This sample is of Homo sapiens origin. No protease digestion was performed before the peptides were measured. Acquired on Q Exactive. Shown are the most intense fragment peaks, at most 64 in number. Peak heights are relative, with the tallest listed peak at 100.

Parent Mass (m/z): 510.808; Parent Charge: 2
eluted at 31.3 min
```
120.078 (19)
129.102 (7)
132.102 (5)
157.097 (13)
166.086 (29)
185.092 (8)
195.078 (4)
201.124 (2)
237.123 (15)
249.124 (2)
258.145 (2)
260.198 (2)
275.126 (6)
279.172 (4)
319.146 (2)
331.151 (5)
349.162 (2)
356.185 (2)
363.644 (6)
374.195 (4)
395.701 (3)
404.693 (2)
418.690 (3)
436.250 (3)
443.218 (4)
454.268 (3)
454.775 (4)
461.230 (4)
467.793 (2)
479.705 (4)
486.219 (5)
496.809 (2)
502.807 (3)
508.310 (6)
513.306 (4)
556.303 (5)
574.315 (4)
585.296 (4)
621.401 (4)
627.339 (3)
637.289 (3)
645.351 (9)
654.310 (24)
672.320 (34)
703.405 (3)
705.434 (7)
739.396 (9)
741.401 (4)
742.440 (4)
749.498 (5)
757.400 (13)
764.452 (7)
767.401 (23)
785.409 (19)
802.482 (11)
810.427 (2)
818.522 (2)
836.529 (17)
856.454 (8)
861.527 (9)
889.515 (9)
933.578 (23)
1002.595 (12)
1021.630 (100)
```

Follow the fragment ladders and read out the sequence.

The precursor m/z of 510.808 at charge 2+ translates to a neutral mass of 1019.601 Da.

Beginning at water plus a proton (19.018), read the y ions from the C-terminus:
y1 132.102: +113.084 = L/I
y2 279.172: +147.070 = F
y4 508.310: +229.138 = perhaps K + T (order unknown)
y5 621.401: +113.091 = L/I
y6 749.498: +128.097 = K
y7 836.529: +87.031 = S
y8 933.578: +97.049 = P
Last y ion to whole peptide (MH+): 87.03 = S

Start at 1.007 (a proton) and follow the b series from the N-terminus:
b2 185.092: +184.085 = perhaps P + S (order unknown)
b 513.306: +328.214 = a stretch of undetermined residues
b 742.440: +229.134 = perhaps K + T (order unknown)
b 889.515: +147.075 = F
Remaining mass between the last b ion and MH+ - H2O: 113.08 = L/I

Combined: SPSKL(229.134 Da)FL. These steps give only the mass of each gap. Any L could be I.

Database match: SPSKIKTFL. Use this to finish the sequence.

The gap of 229.134 is KT, calculated 229.143.
The whole peptide comes to 1019.602 Da, against 1019.601 measured.

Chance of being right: 99%
Peak annotations: y_1 = 132.102, y_2 = 279.172, y_4 = 508.310, y_5 = 621.401, y_6 = 749.498, y_7 = 836.529, y_8 = 933.578, b_2 = 185.092, b_5 = 513.306, b_7 = 742.440, b_8 = 889.515, y_7-H2O = 818.522, b_8-H2O²⁺ = 436.250, a_2 = 157.097, a_8 = 861.527, imm. F = 120.078